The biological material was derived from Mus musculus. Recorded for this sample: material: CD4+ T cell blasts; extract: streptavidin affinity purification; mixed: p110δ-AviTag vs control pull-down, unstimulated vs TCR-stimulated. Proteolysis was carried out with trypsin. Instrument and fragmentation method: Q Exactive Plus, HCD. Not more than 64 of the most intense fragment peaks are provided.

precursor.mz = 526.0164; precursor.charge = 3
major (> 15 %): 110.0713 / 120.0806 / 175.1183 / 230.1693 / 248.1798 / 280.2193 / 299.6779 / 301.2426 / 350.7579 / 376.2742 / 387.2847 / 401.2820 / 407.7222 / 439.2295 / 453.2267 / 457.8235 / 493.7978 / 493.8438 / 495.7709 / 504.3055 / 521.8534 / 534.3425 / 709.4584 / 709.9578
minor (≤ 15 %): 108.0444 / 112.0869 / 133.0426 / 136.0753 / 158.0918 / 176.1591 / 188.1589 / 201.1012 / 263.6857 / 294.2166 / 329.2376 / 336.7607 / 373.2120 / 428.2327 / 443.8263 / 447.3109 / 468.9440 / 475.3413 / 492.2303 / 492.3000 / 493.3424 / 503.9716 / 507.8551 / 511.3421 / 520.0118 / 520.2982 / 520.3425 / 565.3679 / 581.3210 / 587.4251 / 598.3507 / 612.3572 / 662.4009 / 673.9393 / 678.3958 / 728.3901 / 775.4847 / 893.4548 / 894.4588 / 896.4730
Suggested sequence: (+229.16)-K(+229.16)LTLQSAK(+229.16) (near certain)
Theoretical neutral mass: 1575.0328 Da; Explained intensity: 26%; Bonds covered: 7 of 7; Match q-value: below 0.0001; Protein: Merlin (Nf2, P46662); Protein positions: 580-587; Order not shown by the fragments: none
Fragment ions: y1 (376.2742); y2 (447.3109); y3 (534.3425); y4 (662.4009); y5 (775.4847); b1 (587.4251); b1++ (294.2166); b2++ (350.7579); b3++ (401.2820); b4++ (457.8235); b5++ (521.8534); b6++ (565.3679); prec-H2O+++ (520.0118); prec-NH3+++ (520.3425); tag ion (230.1693)